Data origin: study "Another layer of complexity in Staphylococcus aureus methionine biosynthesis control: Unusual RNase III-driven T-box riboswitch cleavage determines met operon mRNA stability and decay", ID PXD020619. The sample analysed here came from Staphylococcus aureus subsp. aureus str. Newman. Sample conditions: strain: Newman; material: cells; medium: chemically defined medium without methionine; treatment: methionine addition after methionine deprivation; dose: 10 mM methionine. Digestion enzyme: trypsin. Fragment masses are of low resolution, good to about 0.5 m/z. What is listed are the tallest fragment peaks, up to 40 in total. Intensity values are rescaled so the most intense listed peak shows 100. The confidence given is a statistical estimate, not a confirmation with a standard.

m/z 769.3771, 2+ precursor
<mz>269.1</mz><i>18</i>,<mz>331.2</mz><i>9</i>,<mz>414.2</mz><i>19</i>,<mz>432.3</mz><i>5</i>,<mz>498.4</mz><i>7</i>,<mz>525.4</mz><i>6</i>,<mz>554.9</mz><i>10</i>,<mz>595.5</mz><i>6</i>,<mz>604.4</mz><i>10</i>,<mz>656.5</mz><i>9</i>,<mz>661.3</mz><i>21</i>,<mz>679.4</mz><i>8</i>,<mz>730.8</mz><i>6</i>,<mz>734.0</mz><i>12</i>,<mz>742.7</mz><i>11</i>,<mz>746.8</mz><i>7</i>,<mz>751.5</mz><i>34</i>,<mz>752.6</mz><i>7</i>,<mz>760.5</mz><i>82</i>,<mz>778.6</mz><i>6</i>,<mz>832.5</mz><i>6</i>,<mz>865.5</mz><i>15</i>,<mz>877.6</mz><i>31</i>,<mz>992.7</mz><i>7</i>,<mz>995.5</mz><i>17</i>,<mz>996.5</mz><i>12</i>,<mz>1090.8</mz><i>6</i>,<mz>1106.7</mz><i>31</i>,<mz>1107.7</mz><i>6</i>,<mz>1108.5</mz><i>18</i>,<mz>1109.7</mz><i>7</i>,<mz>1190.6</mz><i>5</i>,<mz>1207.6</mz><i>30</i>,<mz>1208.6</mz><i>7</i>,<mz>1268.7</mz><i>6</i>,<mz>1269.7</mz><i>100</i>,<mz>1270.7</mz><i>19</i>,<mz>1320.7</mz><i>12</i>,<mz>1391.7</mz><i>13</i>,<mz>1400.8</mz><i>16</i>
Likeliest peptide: HMYNDGNYLVLAK (confident)
Modified residues: none | Monoisotopic mass: 1536.7395 Da | Precursor mass error: +0.1 ppm | Intensity explained: 80% | Observed mass: 1536.740 Da
Annotated peaks:
<mz>269.1</mz><i>18</i> (b2),<mz>331.2</mz><i>9</i> (y3),<mz>414.2</mz><i>19</i> (b3-H2O),<mz>432.3</mz><i>5</i> (b3),<mz>498.4</mz><i>7</i> (b8++),<mz>525.4</mz><i>6</i> (y5-H2O),<mz>554.9</mz><i>10</i> (b9++),<mz>595.5</mz><i>6</i> (unassigned),<mz>604.4</mz><i>10</i> (b10++),<mz>656.5</mz><i>9</i> (unassigned),<mz>661.3</mz><i>21</i> (b5),<mz>679.4</mz><i>8</i> (unassigned),<mz>730.8</mz><i>6</i> (unassigned),<mz>734.0</mz><i>12</i> (unassigned),<mz>742.7</mz><i>11</i> (unassigned),<mz>746.8</mz><i>7</i> (unassigned),<mz>751.5</mz><i>34</i> (unassigned),<mz>752.6</mz><i>7</i> (unassigned),<mz>760.5</mz><i>82</i> (precursor-H2O++),<mz>778.6</mz><i>6</i> (unassigned),<mz>832.5</mz><i>6</i> (b7),<mz>865.5</mz><i>15</i> (unassigned),<mz>877.6</mz><i>31</i> (y8),<mz>992.7</mz><i>7</i> (y9),<mz>995.5</mz><i>17</i> (b8),<mz>996.5</mz><i>12</i> (b8 isotope),<mz>1090.8</mz><i>6</i> (unassigned),<mz>1106.7</mz><i>31</i> (y10),<mz>1107.7</mz><i>6</i> (y10 isotope),<mz>1108.5</mz><i>18</i> (b9),<mz>1109.7</mz><i>7</i> (b9 isotope),<mz>1190.6</mz><i>5</i> (b10-NH3),<mz>1207.6</mz><i>30</i> (b10),<mz>1208.6</mz><i>7</i> (b10 isotope),<mz>1268.7</mz><i>6</i> (unassigned),<mz>1269.7</mz><i>100</i> (y11),<mz>1270.7</mz><i>19</i> (y11 isotope),<mz>1320.7</mz><i>12</i> (b11),<mz>1391.7</mz><i>13</i> (b12),<mz>1400.8</mz><i>16</i> (y12)